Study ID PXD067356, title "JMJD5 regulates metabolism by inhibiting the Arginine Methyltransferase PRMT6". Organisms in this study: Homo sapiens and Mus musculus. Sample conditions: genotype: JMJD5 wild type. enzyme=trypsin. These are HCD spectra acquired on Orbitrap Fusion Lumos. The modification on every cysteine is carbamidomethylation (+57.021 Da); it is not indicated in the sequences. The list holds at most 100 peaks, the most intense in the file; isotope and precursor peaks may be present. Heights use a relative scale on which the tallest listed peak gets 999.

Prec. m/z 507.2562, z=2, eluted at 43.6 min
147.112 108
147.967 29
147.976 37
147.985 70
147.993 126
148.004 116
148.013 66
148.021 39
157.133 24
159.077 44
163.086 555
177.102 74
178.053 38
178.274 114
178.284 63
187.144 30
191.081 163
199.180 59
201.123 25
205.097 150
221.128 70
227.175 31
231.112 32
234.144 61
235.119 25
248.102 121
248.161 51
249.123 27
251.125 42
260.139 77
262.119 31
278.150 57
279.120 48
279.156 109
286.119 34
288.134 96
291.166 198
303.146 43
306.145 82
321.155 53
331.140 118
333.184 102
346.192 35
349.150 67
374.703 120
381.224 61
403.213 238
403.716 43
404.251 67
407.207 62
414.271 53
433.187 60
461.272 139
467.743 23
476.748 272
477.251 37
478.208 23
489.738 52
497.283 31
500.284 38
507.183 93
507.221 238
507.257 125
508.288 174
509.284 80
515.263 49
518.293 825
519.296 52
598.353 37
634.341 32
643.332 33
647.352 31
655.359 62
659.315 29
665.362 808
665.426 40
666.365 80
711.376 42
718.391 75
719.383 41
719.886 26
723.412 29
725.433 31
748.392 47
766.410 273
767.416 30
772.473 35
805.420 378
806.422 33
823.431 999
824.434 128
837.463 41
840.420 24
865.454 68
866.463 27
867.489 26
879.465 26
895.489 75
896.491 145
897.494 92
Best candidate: [+43.0058]-FGTFGGLGSK 0.90
Modifications: carbamylation on the N-terminus | Molecular formula: C46H68N12O14 | Theoretical neutral mass: 1012.4978 Da | Precursor error: +0.1 ppm | Bond coverage: 9 of 9 | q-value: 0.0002
Fragment assignments: 147.112: y1, 159.077: internal-GT, 163.086: a1, 177.102: internal-FG-CO, 191.081: b1, 205.097: internal-FG, 221.128: internal-TF-CO, 231.112: internal-TF-H2O, 234.144: y2, 248.102: b2, 249.123: internal-TF, 262.119: internal-FGG, 288.134: internal-GTF-H2O, 291.166: y3, 306.145: internal-GTF, 321.155: a3, 331.140: b3-H2O, 333.184: y7++, 349.150: b3, 374.703: y8-H2O++, 403.213: y9-H2O++, 403.716: y9-H2O++ isotope, 404.251: y4, 461.272: y5, 478.208: b4-H2O, 500.284: y6-H2O, 507.257: prec++, 518.293: y6, 519.296: y6 isotope, 647.352: y7-H2O, 665.362: y7, 666.365: y7 isotope, 748.392: y8-H2O, 766.410: y8, 767.416: y8 isotope, 805.420: y9-H2O, 806.422: y9-H2O isotope, 823.431: y9, 824.434: y9 isotope